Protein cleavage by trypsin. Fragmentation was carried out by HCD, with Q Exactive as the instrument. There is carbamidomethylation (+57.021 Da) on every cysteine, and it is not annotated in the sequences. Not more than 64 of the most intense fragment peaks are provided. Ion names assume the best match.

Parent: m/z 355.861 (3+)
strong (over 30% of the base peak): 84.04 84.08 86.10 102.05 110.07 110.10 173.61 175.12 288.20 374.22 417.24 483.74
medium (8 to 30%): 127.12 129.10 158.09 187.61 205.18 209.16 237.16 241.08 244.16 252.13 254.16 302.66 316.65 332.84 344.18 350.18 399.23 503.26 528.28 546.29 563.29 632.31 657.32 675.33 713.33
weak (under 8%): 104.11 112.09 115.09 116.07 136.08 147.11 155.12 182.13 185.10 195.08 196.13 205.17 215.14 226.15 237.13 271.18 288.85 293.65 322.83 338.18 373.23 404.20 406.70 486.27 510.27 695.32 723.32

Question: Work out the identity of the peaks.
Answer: 102.05 -> immonium E, 110.07 -> immonium H, 175.12 -> y1, 288.20 -> y2, 84.04 -> immonium E-H2O, 86.10 -> immonium L/I, 374.22 -> b3-NH3, 417.24 -> y3, 84.08 -> immonium K-NH3, 546.29 -> y4, 187.61 -> b3-NH3²⁺, 350.18 -> parent-NH3³⁺, 237.16 -> b2-NH3, 675.33 -> y5, 252.13 -> b4-NH3²⁺, 528.28 -> y4-H2O, 127.12 -> a1, 158.09 -> y1-NH3, 399.23 -> y3-H2O, 503.26 -> b4-NH3, 316.65 -> b5-NH3²⁺, 657.32 -> y5-H2O, 237.13 -> internal-VH, 196.13 -> b3²⁺, 271.18 -> y2-NH3, 155.12 -> b1, 112.09 -> immonium R-NH3, 406.70 -> y6²⁺, 373.23 -> b3-H2O

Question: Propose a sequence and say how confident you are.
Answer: [+26.0157]-KVHEEEIR
ID confidence: 0.90

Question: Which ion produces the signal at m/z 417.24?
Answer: Peak m/z 417.24 -> y3: the last 3 residues (EIR), charge 1+.

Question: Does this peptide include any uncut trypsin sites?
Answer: Missed cleavage count: 1; located after K1.

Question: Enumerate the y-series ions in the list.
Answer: y1, y2, y3, y4, y5 and y6.